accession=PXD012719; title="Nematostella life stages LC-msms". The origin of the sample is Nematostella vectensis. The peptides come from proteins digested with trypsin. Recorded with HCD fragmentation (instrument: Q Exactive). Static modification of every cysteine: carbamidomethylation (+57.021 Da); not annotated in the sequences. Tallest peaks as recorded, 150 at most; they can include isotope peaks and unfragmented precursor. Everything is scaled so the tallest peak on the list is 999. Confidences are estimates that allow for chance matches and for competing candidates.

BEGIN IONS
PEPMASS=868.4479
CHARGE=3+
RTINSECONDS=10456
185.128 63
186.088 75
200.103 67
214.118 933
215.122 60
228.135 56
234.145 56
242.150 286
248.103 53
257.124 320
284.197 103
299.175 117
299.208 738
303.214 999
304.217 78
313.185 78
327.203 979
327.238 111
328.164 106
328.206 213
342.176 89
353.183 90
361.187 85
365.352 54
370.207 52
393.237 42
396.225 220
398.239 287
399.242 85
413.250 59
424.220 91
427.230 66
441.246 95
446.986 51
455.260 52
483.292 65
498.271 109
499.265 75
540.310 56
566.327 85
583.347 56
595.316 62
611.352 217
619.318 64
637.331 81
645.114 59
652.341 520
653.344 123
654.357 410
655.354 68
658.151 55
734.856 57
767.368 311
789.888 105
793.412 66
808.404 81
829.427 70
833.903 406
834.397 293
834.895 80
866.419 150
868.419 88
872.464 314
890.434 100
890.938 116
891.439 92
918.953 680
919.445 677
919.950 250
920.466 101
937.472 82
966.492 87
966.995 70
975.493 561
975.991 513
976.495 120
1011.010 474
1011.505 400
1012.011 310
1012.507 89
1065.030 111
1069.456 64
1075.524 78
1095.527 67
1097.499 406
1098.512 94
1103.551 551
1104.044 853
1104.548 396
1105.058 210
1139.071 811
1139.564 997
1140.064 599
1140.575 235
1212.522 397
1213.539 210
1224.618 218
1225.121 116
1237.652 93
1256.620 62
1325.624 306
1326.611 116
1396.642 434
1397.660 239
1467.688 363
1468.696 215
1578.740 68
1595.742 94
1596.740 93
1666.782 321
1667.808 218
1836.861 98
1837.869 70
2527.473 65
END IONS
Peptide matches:
1. (carb)-IGIAGQALGIAQAALDCAVDYADKR (75%)
Precursor neutral mass: 2602.322 Da
Peak labels: 185.128 = IA internal | 186.088 = GQ internal | 200.103 = QA internal | 214.118 = b2+ | 215.122 = b2+ isotope | 242.150 = GIA internal | 257.124 = AGQ internal | 284.197 = LGI internal | 299.208 = a3+ | 303.214 = y2+ | 304.217 = y2+ isotope | 313.185 = QAL internal | 327.203 = b3+ | 328.164 = AGQA internal | 328.206 = b3+ isotope | 342.176 = AQAA internal | 370.207 = IAGQ internal | 398.239 = b4+ | 399.242 = b4+ isotope | 455.260 = b5+ | 637.331 = b7-NH3+ | 652.341 = y5+ | 653.344 = y5+ isotope | 654.357 = b7+ | 767.368 = y6+ | 833.903 = y15++ | 834.397 = y15++ isotope | 834.895 = y15++ 2nd isotope | 890.434 = y16++ | 890.938 = y16++ isotope | 891.439 = y16++ 2nd isotope | 918.953 = y17++ | 937.472 = y8+ | 966.492 = y18-H2O++ | 966.995 = y18-H2O++ isotope | 975.493 = y18++ | 975.991 = y18++ isotope | 976.495 = y18++ 2nd isotope | 1011.010 = y19++ | 1011.505 = y19++ isotope | 1012.011 = y19++ 2nd isotope | 1012.507 = y19++ 3rd isotope | 1097.499 = y9+ | 1098.512 = y9+ isotope | 1103.551 = y21++ | 1104.044 = y21++ isotope | 1104.548 = y21++ 2nd isotope | 1105.058 = y21++ 3rd isotope | 1139.071 = y22++ | 1139.564 = y22++ isotope | 1140.064 = y22++ 2nd isotope | 1140.575 = y22++ 3rd isotope | 1212.522 = y10+ | 1325.624 = y11+ | 1396.642 = y12+ | 1467.688 = y13+ | 1468.696 = y13+ isotope | 1578.740 = y14-NH3+ | 1595.742 = y14+ | 1596.740 = y14+ isotope | 1666.782 = y15+